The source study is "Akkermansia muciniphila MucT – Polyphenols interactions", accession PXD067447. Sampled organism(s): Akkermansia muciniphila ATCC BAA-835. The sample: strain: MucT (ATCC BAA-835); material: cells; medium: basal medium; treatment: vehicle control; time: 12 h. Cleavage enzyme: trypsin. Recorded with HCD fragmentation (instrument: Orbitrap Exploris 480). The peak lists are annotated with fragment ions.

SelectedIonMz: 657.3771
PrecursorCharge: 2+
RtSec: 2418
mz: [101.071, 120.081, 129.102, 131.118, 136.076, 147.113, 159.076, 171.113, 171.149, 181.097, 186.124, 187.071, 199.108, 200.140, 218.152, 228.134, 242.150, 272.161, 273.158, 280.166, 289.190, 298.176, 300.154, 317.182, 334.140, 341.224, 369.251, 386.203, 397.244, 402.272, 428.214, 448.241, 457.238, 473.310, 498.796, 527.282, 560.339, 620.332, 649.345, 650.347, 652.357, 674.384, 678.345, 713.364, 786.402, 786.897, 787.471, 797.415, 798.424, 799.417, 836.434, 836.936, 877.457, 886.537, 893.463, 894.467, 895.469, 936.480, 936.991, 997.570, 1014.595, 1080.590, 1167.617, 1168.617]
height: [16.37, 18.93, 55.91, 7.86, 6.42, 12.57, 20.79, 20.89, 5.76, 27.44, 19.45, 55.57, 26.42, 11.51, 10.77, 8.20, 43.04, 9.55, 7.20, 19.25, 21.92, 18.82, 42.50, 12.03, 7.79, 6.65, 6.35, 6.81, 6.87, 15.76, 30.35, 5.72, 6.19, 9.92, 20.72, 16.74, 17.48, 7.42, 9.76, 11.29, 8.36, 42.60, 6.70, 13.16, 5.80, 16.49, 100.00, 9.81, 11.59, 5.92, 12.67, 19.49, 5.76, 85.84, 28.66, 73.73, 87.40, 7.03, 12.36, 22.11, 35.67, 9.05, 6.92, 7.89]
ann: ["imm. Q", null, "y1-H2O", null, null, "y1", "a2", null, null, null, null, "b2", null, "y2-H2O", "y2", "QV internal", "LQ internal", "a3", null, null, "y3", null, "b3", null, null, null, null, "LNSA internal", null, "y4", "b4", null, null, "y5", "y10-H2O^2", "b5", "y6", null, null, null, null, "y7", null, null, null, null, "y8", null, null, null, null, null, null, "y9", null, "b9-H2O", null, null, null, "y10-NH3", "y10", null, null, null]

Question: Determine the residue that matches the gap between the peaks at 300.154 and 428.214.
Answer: Taking the difference yields 128.060, in agreement with glutamine (Q), residue mass 128.059.

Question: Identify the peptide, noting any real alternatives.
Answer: DALQVLNSALAAK (prob. 99%)